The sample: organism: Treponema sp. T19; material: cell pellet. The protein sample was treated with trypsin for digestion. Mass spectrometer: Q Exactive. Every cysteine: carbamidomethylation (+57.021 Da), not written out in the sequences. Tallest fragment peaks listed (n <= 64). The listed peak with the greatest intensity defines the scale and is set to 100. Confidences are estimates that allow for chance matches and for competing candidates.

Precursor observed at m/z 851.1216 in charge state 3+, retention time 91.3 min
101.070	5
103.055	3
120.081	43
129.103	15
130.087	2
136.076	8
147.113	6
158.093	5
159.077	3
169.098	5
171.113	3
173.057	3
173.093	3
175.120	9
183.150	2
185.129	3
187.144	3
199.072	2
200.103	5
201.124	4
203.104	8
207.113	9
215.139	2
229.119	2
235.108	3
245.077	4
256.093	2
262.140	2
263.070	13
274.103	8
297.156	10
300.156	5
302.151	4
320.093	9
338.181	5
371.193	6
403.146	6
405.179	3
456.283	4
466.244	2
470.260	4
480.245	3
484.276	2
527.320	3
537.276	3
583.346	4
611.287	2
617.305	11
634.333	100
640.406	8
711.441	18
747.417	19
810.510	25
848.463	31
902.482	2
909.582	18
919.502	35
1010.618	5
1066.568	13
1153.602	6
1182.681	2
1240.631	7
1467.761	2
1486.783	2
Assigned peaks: immonium Q = 101.07 | immonium F = 120.08 | immonium Y = 136.08 | y1-NH3 = 158.09 | int(TG) = 159.08 | int(PA) = 169.10 | int(AV) = 171.11 | int(GD) = 173.06 | int(AT) = 173.09 | y1 = 175.12 | int(AL) = 185.13 | int(TL-CO) = 187.14 | int(AQ) = 200.10 | int(VT) = 201.12 | int(SF-CO) = 207.11 | int(TL) = 215.14 | int(LD) = 229.12 | int(SF) = 235.11 | int(DE) = 245.08 | int(TGD-H2O) = 256.09 | int(TGD) = 274.10 | int(PAQ) = 297.16 | int(LDA) = 300.16 | y2 = 338.18 | int(DALA) = 371.19 | int(TGDE) = 403.15 | b4 = 456.28 | y3 = 466.24 | b5 = 527.32 | y4 = 537.28 | y5-NH3 = 617.31 | y5 = 634.33 | b6 = 640.41 | b7 = 711.44 | y6 = 747.42 | b8 = 810.51 | y7 = 848.46 | y8-NH3 = 902.48 | b9 = 909.58 | y8 = 919.50 | b10 = 1010.62 | y9 = 1066.57 | y10 = 1153.60 | b12 = 1182.68 | y11 = 1240.63 | b15-H2O = 1467.76
Leading candidate: KVLDALAVVTGDESSFATLPAQYR
Chance of being right: 99%
Modified residues: none
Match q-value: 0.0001
Protein match: DUF4398 domain-containing protein (HMPREF9195_01441, A0AA87NM54)
Neutral mass: 2550.343 Da
Order taken from the database: K1-D4, G11-D12